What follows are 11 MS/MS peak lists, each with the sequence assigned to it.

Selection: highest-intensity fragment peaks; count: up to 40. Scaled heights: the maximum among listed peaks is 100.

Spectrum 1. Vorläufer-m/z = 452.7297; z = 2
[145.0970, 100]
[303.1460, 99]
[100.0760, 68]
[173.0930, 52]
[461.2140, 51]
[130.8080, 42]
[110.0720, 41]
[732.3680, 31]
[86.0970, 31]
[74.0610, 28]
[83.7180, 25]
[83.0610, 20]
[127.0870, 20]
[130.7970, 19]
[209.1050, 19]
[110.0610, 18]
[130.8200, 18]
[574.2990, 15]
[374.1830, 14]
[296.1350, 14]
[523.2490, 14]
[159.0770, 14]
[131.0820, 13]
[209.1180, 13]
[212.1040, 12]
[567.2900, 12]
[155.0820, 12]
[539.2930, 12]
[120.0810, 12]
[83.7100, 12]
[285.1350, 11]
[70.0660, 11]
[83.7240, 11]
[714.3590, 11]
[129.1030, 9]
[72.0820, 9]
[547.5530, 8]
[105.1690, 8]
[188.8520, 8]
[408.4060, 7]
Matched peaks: y2 303.1460, y3 374.1830, y4 461.2140, y5 574.2990, y7 732.3680, b2 173.0930, y2-H2O 285.1350, y7-H2O 714.3590, b2-H2O 155.0820, b3-H2O 212.1040, a2 145.0970, int TG-CO 131.0820, int TG 159.0770, int AH 209.1050, int SAH 296.1350, immonium T 74.0610, immonium L/I 86.0970, immonium H 110.0720, immonium F 120.0810
ID: ATGTLSAHF, 0.99
PTMs: none

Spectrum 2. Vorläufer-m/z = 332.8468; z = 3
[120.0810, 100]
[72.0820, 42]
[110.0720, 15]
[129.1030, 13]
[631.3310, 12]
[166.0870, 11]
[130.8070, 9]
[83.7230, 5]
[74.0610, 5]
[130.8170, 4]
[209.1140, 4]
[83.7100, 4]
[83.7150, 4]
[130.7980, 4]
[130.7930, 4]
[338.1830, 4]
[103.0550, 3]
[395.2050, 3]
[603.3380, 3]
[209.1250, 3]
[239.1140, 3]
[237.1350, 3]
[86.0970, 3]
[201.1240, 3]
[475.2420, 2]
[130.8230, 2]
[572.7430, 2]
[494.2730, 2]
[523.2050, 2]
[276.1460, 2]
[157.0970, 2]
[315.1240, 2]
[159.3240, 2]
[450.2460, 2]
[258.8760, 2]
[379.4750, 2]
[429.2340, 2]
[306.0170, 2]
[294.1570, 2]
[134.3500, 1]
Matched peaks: y1 166.0870, b2 157.0970, b3 294.1570, b4 395.2050, b5 494.2730, b6 631.3310, b3-H2O 276.1460, a2 129.1030, a6 603.3380, int TV 201.1240, int VH 237.1350, int HT 239.1140, int VHT 338.1830, int HTVH 475.2420, immonium V 72.0820, immonium T 74.0610, immonium H 110.0720, immonium F 120.0810
ID: GVHTVHVTF, 0.99
PTMs: none

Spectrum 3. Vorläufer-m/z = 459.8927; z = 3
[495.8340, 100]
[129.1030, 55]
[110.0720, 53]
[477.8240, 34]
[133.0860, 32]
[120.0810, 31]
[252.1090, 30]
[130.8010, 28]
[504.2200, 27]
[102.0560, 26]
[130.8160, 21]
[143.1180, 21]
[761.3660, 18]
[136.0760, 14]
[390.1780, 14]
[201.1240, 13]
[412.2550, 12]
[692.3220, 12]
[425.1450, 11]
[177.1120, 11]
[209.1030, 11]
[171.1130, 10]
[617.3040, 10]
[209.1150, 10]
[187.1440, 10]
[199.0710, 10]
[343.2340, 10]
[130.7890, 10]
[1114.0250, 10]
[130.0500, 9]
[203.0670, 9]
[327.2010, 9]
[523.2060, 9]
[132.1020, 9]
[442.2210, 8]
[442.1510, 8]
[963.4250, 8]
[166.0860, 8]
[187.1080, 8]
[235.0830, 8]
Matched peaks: y1 166.0860, y3 390.1780, y4 504.2200, y5 617.3040, b3 343.2340, b7 761.3660, b4-H2O 412.2550, immonium E 102.0560, immonium H 110.0720, immonium F 120.0810
ID: KTISESDLNHSF, 0.90
PTMs: none

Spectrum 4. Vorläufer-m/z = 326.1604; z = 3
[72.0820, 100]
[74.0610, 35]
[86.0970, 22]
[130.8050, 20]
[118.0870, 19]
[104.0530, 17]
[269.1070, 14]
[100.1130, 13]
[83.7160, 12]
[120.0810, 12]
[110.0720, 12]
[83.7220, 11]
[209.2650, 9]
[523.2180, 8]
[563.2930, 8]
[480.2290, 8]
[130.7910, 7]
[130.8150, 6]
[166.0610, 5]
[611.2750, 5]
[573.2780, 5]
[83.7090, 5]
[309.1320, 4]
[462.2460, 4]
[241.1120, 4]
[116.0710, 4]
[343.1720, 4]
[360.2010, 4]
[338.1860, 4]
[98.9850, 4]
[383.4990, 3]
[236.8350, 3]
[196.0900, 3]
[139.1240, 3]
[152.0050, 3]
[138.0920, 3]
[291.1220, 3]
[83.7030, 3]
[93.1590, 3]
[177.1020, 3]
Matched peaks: y1 118.0870, b2 269.1070, b5 611.2750, a2 241.1120, int ARD 343.1720, int HARD 480.2290, immonium V 72.0820, immonium T 74.0610, immonium M 104.0530, immonium H 110.0720, immonium F 120.0810
ID: MHARDFTV, 0.85
PTMs: none

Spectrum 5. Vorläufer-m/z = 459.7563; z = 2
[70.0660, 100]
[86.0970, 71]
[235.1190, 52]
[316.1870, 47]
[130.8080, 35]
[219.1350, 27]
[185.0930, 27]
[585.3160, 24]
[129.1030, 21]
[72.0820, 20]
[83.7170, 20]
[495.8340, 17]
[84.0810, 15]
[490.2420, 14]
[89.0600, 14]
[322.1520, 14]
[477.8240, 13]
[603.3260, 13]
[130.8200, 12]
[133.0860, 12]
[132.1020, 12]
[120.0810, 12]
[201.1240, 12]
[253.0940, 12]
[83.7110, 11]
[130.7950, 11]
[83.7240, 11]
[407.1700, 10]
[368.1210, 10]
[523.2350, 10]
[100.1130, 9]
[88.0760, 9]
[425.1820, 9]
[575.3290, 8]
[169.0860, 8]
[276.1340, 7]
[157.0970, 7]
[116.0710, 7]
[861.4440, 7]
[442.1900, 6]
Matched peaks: y1 132.1020, y2 219.1350, y3 316.1870, b2 235.1190, b3 322.1520, b5 490.2420, b6 603.3260, y2-H2O 201.1240, b6-H2O 585.3160, a6 575.3290, int SP-CO 157.0970, int SP 185.0930, immonium P 70.0660, immonium L/I 86.0970
ID: PHSPALPSL, 0.99
PTMs: none

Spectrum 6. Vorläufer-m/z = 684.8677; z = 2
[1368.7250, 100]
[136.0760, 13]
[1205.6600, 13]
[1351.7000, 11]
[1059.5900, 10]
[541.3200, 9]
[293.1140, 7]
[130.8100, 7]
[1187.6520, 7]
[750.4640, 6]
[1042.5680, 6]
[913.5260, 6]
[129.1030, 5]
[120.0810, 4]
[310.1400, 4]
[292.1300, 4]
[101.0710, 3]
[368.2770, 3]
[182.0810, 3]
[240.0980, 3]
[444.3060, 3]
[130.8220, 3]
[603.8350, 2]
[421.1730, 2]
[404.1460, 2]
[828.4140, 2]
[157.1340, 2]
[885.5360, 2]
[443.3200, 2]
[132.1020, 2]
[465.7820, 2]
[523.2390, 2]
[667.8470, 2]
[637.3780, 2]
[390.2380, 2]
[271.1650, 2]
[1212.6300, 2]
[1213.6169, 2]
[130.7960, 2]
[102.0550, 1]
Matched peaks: y1 182.0810, y2 310.1400, y6 828.4140, y9 1212.6300, b4 541.3200, b7++ 465.7820, b8 1059.5900, b9 1187.6520, y2-H2O 292.1300, y2-NH3 293.1140, y3-H2O 421.1730, b5-NH3 637.3780, b6-NH3 750.4640, b7-NH3 913.5260, b8-NH3 1042.5680, prec 1368.7250, int LLY 390.2380, immonium Q 101.0710, immonium E 102.0550, immonium Y 136.0760
ID: RIRDLLYEQY, 0.99
PTMs: none

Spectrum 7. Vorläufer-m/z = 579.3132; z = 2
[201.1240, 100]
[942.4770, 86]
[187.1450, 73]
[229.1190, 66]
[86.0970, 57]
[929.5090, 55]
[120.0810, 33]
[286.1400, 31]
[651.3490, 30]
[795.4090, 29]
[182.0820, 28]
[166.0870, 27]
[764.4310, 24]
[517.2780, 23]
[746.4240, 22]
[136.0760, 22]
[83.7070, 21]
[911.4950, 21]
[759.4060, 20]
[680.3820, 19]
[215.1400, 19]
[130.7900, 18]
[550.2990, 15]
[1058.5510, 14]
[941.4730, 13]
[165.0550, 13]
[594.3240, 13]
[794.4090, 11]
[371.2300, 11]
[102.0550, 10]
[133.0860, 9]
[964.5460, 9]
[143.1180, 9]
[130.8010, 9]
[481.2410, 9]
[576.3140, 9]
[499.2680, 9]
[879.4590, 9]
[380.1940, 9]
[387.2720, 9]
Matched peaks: y1 166.0870, y4 517.2780, y6 759.4060, y8 929.5090, y9 1058.5510, b2 229.1190, b3 286.1400, b8 879.4590, y4-H2O 499.2680, y8-H2O 911.4950, a2 201.1240, int TL-CO 187.1450, int TL 215.1400, int LEH 380.1940, int LEHT 481.2410, immonium L/I 86.0970, immonium E 102.0550, immonium F 120.0810
ID: VEGILEHTLF, 0.99
PTMs: none

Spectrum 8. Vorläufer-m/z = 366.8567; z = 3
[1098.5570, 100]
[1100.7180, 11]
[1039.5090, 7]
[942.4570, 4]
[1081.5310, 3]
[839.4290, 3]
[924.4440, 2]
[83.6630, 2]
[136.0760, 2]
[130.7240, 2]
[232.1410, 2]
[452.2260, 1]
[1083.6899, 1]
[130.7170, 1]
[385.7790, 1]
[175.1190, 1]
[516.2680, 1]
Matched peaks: y1 175.1190, y2 232.1410, y4 452.2260, y9 942.4570, b9 924.4440, b4-NH3 516.2680, prec 1098.5570, immonium Y 136.0760
ID: RRYGGGGYGR, 0.90
PTMs: none

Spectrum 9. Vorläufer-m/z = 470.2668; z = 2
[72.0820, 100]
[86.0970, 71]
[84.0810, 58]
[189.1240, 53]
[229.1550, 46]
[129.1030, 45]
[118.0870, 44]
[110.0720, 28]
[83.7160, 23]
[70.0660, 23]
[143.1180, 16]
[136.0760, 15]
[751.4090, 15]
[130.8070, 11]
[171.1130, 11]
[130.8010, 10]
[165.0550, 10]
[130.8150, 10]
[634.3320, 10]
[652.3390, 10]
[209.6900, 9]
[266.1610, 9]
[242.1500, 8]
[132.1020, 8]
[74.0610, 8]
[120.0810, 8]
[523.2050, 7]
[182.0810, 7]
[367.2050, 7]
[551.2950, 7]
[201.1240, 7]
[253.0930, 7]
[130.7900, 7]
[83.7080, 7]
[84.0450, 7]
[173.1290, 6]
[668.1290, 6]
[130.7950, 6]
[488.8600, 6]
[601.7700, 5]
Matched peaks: y1 118.0870, y2 189.1240, b2 266.1610, b5 551.2950, b6 652.3390, b7 751.4090, y2-H2O 171.1130, b6-H2O 634.3320, b7-H2O++ 367.2050, int TV-CO 173.1290, int TV 201.1240, int HD 253.0930, immonium V 72.0820, immonium T 74.0610, immonium K-NH3 84.0810, immonium L/I 86.0970, immonium H 110.0720
ID: KHDGITVAV, 0.99
PTMs: none

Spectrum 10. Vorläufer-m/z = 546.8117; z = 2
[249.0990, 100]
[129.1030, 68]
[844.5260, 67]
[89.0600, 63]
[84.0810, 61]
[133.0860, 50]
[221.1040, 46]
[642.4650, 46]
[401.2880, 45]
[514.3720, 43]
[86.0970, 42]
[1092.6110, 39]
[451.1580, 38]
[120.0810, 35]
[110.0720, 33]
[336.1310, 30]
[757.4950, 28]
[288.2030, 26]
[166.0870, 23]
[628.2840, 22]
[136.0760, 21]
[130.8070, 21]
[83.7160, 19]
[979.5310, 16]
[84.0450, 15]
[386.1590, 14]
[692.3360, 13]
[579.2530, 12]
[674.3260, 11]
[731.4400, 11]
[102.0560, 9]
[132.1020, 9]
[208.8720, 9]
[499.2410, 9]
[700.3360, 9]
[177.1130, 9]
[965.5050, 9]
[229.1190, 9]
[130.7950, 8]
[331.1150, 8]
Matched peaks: y1 132.1020, y2 288.2030, y3 401.2880, y4 514.3720, y5 642.4650, y6 757.4950, y7 844.5260, b2 249.0990, b3 336.1310, b4 451.1580, b5 579.2530, b6 692.3360, b6-H2O 674.3260, a1 84.0450, a2 221.1040, prec 1092.6110, immonium K-NH3 84.0810, immonium L/I 86.0970, immonium H 110.0720
ID: [Gln->pyro-Glu]-QHSDKIIRL, 0.99
PTMs: cyclisation to pyroglutamate on the N-terminus

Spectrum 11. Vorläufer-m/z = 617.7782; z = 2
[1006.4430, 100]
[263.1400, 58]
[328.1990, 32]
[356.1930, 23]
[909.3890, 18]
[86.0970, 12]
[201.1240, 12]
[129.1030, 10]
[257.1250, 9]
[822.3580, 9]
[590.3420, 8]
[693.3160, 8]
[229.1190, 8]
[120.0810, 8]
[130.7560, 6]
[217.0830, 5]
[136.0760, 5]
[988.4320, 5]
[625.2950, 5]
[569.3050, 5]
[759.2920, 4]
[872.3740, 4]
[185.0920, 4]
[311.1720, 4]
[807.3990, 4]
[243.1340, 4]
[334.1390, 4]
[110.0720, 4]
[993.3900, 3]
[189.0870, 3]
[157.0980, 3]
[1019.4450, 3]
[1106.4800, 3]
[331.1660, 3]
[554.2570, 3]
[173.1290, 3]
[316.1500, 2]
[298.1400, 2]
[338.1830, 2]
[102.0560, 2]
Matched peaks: y5 693.3160, y6 822.3580, y7 909.3890, y8 1006.4430, b2 229.1190, y8-H2O 988.4320, a2 201.1240, immonium E 102.0560
ID: VEPSESNMRW, 0.90
PTMs: none

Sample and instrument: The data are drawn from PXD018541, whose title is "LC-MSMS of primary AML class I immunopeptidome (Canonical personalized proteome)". Organism of origin: Homo sapiens. Digestion enzyme: none used. Data acquired on Q Exactive HF.